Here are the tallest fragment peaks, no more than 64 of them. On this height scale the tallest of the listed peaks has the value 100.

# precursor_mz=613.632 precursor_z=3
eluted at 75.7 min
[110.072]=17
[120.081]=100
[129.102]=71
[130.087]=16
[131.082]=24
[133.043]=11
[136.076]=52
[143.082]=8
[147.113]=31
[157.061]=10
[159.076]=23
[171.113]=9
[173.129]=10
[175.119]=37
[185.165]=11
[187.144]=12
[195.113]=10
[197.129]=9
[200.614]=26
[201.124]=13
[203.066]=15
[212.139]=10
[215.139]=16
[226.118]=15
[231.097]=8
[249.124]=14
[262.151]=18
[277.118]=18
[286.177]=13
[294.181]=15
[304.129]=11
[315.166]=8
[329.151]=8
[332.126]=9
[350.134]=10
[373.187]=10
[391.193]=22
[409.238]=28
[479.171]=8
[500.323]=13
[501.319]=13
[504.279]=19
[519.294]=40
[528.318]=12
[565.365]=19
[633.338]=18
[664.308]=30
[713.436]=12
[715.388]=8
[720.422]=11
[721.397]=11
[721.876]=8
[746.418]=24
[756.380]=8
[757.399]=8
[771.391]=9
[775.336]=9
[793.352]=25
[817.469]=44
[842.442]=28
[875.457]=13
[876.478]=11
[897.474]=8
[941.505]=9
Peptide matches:
#1 [+57.0215]-IAMFIAEGGVEC[+57.0215]LESR | high, 85%
#2 anything else | very low, 15%
Formula: C78H127N21O26S2
Matched intensity: 26%
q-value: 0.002
Species: Tenebrio molitor
Order taken from the database: A2-M3, F4-I5, A6-V10
Fragment matches:
[110.072]=17 unknown
[120.081]=100 imm F
[129.102]=71 unknown
[130.087]=16 unknown
[131.082]=24 unknown
[133.043]=11 imm C(cam)
[136.076]=52 unknown
[143.082]=8 unknown
[147.113]=31 unknown
[157.061]=10 unknown
[159.076]=23 unknown
[171.113]=9 b_1
[173.129]=10 unknown
[175.119]=37 y_1
[185.165]=11 unknown
[187.144]=12 unknown
[195.113]=10 unknown
[197.129]=9 unknown
[200.614]=26 unknown
[201.124]=13 unknown
[203.066]=15 unknown
[212.139]=10 unknown
[215.139]=16 unknown
[226.118]=15 unknown
[231.097]=8 unknown
[249.124]=14 unknown
[262.151]=18 y_2
[277.118]=18 unknown
[286.177]=13 unknown
[294.181]=15 unknown
[304.129]=11 unknown
[315.166]=8 unknown
[329.151]=8 unknown
[332.126]=9 unknown
[350.134]=10 unknown
[373.187]=10 b_3
[391.193]=22 y_3
[409.238]=28 unknown
[479.171]=8 unknown
[500.323]=13 unknown
[501.319]=13 unknown
[504.279]=19 y_4
[519.294]=40 unknown
[528.318]=12 unknown
[565.365]=19 unknown
[633.338]=18 b_5
[664.308]=30 y_5
[713.436]=12 unknown
[715.388]=8 unknown
[720.422]=11 unknown
[721.397]=11 unknown
[721.876]=8 unknown
[746.418]=24 unknown
[756.380]=8 unknown
[757.399]=8 unknown
[771.391]=9 unknown
[775.336]=9 y_6-H2O
[793.352]=25 y_6
[817.469]=44 unknown
[842.442]=28 unknown
[875.457]=13 unknown
[876.478]=11 unknown
[897.474]=8 unknown
[941.505]=9 unknown

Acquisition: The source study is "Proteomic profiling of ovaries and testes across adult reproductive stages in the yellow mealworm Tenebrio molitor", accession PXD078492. Origin (species): Tenebrio molitor. The study profiles the proteomes of adult yellow mealworm gonads to follow reproductive ageing. Ovaries and testes were taken from one eclosion cohort at 1, 20 and 50 days after eclosion: newly emerged adults, peak oviposition and post-peak. Conditions of this sample: material: ovary; time: 1 days post-eclosion. Cleaved with trypsin. MS instrument: Q Exactive HF | fragmentation: HCD.